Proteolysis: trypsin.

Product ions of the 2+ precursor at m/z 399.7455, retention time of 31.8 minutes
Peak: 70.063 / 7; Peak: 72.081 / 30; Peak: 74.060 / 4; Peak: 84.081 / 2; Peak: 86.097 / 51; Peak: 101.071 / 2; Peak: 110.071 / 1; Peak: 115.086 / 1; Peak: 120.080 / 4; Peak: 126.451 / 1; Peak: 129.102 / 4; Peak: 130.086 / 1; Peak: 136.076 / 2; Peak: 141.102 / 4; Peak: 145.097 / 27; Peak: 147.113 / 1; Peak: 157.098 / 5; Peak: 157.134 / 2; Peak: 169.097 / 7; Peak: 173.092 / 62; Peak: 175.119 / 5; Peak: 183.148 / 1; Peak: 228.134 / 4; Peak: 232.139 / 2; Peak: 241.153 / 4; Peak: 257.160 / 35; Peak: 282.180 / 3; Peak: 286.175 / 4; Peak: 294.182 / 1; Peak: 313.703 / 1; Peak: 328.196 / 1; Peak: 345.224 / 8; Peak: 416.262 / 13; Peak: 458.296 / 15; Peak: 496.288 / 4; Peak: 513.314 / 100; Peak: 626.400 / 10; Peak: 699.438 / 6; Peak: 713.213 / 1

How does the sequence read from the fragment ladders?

Neutral mass 797.476 Da (precursor m/z 399.7455, 2+).

y ladder as read from the C-terminus, with water plus a proton (19.018) as the base:
y1 175.119: +156.101 = R
y2 232.139: +57.020 = G
y3 345.224: +113.085 = L/I
y4 416.262: +71.038 = A
y5 513.314: +97.052 = P
y6 626.400: +113.086 = L/I
Step from the final y ion to the whole peptide (MH+): 172.08 = a gap that fits A + T (order open)

b series read N-terminus first; origin at a proton (1.007):
b2 173.092: +172.085 = a gap that fits A + T (order open)
b3 286.175: +113.083 = L/I

What the steps support is <gap 172.085>LPALGR; they leave the rest open. L is written for L/I.

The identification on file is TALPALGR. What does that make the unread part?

The gap of 172.085 is TA, calculated 172.085.
Calculated mass 797.476 Da; observed 797.476 Da.

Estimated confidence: near certain
Peak assignments: {"70.06": "imm(P)", "74.06": "a1", "86.10": "imm(L/I)", "141.10": "int PA-CO", "145.10": "a2", "169.10": "int PA", "173.09": "b2", "175.12": "y1", "232.14": "y2", "257.16": "y5^2", "282.18": "int ALP", "286.18": "b3", "313.70": "y6^2", "328.20": "y3-NH3", "345.22": "y3", "416.26": "y4", "496.29": "y5-NH3", "513.31": "y5", "626.40": "y6"}